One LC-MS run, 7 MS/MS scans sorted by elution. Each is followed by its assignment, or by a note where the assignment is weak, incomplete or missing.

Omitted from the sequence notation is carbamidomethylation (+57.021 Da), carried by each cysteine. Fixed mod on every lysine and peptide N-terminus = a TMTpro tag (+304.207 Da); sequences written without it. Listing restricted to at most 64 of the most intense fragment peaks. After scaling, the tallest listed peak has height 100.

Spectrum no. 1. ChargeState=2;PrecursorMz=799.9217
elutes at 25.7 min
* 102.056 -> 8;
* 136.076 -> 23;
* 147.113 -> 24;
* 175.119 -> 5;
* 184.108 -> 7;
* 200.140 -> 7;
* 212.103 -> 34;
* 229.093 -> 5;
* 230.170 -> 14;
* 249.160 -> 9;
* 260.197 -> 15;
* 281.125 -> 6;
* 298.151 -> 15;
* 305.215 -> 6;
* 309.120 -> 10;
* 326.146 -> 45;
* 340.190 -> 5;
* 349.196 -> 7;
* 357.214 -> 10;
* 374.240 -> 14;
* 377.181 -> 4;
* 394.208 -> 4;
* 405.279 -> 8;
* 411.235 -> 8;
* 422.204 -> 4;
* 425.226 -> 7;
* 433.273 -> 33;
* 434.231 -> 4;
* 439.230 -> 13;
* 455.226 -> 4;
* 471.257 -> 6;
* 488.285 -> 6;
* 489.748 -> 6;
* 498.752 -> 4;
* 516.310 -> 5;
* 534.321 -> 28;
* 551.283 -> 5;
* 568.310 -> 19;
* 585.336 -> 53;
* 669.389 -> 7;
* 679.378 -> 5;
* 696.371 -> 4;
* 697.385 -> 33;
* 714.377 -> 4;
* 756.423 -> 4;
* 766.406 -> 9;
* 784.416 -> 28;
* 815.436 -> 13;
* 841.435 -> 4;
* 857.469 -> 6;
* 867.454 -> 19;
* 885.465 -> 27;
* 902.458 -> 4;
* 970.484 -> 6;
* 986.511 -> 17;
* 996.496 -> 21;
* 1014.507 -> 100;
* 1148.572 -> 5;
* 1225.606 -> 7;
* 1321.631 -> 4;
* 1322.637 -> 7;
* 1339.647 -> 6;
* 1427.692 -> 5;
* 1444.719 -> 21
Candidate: unassigned

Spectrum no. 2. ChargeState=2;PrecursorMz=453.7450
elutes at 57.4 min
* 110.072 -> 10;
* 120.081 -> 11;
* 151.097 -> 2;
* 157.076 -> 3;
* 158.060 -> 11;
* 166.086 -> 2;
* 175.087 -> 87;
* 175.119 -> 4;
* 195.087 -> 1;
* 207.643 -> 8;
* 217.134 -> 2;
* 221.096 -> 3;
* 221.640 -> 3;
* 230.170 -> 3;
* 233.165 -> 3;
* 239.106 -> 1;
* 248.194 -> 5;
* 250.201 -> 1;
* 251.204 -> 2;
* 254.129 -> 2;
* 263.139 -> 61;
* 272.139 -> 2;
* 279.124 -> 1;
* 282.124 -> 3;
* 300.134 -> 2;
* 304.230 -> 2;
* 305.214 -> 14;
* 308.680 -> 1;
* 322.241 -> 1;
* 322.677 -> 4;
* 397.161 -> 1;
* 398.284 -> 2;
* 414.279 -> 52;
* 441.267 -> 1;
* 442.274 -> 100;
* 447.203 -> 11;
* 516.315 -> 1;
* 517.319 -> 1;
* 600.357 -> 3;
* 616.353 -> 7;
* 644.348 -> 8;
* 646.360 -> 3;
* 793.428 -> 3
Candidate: no reliable match

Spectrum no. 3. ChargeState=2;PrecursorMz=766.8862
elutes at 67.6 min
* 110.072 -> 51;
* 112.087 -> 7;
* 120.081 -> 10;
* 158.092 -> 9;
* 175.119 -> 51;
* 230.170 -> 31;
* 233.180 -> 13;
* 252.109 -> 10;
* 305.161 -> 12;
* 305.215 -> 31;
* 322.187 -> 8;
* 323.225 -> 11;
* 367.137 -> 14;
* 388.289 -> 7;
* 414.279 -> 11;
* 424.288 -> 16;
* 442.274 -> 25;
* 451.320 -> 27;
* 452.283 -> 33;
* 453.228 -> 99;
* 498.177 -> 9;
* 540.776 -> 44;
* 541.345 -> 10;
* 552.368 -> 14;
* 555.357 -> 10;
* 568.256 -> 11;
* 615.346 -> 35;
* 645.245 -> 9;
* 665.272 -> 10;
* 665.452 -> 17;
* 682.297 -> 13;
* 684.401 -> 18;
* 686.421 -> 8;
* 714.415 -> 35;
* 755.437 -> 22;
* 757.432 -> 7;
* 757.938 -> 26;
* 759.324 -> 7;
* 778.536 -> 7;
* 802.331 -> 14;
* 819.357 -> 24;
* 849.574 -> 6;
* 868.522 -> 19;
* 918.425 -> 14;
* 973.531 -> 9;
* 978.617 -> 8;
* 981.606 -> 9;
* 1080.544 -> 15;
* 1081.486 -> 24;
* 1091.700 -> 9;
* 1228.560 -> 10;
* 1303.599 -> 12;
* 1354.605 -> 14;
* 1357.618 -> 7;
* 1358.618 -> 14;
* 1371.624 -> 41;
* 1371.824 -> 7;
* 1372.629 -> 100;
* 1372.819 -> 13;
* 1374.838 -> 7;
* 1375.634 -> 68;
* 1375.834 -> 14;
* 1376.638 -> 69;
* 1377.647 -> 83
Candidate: FYVHNDMFR - confident, 99%
Calculated monoisotopic mass: 1531.7567 Da; Mass error: +0.8 ppm; Protein's organism: Homo sapiens
Assigned peaks: 453.228 [y3] | 175.119 [y1] | 110.072 [immonium H] | 540.776 [b6^2] | 714.415 [b3] | 615.346 [b2] | 452.283 [b1] | 305.215 [whole tag] | 819.357 [y6] | 1081.486 [y8] | 424.288 [a1] | 1080.544 [b6] | 802.331 [y6-NH3] | 918.425 [y7] | 367.137 [int. HND] | 682.297 [y5] | 305.161 [y2-NH3] | 568.256 [y4] | 120.081 [immonium F] | 665.272 [y5-NH3] | 498.177 [int. HNDM] | 158.092 [y1-NH3] | 686.421 [a3] | 322.187 [y2] | 112.087 [immonium R-NH3]

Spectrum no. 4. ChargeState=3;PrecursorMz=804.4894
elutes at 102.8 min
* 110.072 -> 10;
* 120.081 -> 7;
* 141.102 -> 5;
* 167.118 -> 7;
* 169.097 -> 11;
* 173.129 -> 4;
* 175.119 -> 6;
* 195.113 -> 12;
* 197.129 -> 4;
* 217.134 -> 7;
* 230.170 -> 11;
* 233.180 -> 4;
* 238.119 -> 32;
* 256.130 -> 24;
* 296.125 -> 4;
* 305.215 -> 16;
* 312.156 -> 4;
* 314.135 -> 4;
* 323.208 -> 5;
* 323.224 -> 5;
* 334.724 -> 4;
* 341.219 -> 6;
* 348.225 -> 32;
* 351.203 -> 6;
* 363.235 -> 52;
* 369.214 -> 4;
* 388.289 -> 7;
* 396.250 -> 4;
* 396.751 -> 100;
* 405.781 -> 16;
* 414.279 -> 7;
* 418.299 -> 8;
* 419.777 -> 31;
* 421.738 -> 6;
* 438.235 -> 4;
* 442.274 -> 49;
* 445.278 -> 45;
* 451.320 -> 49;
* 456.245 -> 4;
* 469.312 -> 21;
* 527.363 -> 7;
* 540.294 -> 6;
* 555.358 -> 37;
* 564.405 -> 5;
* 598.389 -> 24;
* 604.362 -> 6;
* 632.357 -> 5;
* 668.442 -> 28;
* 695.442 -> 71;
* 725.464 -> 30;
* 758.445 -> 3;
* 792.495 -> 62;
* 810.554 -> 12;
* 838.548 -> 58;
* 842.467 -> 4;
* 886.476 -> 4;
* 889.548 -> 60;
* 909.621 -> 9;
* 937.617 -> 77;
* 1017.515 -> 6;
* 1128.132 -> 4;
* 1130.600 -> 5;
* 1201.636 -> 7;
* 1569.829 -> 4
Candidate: no reliable match

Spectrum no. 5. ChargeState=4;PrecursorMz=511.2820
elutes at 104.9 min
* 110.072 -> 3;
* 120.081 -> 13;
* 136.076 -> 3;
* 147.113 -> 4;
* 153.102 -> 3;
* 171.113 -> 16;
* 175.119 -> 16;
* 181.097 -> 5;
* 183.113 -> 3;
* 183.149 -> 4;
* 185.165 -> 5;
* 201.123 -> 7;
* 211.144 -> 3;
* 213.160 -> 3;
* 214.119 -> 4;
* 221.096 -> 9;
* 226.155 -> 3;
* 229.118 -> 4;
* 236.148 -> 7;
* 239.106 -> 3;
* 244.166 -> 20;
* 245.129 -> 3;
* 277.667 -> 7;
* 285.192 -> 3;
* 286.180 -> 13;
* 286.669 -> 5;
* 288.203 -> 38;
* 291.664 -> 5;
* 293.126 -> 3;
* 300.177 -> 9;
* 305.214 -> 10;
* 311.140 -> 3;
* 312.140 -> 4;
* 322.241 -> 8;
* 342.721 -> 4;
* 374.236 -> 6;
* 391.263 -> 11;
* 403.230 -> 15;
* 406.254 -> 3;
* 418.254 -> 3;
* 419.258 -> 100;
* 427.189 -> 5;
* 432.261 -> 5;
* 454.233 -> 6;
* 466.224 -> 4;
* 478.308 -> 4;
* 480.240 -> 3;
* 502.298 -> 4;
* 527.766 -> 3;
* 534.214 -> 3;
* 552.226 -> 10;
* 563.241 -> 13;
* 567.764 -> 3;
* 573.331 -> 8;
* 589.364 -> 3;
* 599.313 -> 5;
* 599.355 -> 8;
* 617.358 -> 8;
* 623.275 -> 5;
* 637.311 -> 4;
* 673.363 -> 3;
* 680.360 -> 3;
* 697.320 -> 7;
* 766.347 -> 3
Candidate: not identified

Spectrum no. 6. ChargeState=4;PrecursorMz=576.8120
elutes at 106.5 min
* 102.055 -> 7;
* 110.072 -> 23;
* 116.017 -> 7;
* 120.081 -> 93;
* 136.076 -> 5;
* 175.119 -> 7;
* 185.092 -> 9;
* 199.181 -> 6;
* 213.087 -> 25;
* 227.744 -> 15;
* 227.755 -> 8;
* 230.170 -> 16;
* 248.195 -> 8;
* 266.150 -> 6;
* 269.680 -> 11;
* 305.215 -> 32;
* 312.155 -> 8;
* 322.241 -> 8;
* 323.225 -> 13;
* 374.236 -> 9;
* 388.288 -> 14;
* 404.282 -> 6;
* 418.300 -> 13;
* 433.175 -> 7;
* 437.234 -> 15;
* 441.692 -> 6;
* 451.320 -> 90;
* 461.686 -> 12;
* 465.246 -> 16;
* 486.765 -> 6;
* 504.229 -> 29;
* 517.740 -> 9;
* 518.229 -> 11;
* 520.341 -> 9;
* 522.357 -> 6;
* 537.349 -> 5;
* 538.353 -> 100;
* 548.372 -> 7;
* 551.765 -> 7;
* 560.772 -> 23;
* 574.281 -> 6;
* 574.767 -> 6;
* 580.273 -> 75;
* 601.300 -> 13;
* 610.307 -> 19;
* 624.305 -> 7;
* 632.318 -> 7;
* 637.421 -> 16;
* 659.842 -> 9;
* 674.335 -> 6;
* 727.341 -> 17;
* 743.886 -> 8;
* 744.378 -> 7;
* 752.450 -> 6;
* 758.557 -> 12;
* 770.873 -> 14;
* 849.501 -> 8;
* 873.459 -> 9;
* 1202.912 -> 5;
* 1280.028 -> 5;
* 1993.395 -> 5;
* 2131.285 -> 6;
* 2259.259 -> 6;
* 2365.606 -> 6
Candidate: no confident match

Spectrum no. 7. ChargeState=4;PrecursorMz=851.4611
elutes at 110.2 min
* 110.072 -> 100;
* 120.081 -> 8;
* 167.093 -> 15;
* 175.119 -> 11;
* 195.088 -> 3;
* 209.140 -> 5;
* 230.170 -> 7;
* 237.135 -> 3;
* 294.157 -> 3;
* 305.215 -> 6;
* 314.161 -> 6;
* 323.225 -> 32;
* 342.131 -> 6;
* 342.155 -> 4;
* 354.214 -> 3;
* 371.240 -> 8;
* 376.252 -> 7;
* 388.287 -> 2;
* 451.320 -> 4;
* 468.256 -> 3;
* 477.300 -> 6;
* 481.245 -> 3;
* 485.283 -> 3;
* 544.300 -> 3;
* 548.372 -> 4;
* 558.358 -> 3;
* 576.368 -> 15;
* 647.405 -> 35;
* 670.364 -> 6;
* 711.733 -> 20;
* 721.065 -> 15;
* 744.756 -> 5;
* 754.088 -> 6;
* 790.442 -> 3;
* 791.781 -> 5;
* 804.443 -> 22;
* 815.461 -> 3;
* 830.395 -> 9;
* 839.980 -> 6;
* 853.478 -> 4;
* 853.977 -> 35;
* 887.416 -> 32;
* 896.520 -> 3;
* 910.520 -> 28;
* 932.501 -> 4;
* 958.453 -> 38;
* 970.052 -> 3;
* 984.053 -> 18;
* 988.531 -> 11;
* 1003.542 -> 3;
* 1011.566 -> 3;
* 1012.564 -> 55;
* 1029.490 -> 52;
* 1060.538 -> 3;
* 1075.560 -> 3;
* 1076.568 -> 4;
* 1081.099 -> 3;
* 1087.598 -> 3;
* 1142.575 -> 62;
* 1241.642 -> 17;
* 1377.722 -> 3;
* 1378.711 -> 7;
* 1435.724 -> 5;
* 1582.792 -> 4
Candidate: unknown

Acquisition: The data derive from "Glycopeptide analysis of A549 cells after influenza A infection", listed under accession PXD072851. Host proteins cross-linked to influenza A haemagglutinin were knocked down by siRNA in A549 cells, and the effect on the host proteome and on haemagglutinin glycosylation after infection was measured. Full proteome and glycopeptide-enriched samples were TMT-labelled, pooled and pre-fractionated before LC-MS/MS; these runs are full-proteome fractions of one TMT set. Sample details: organism: Homo sapiens; influenza A virus; strain: A549; material: cells; fraction: F14. Proteolysis: trypsin. Precursors were fragmented using HCD.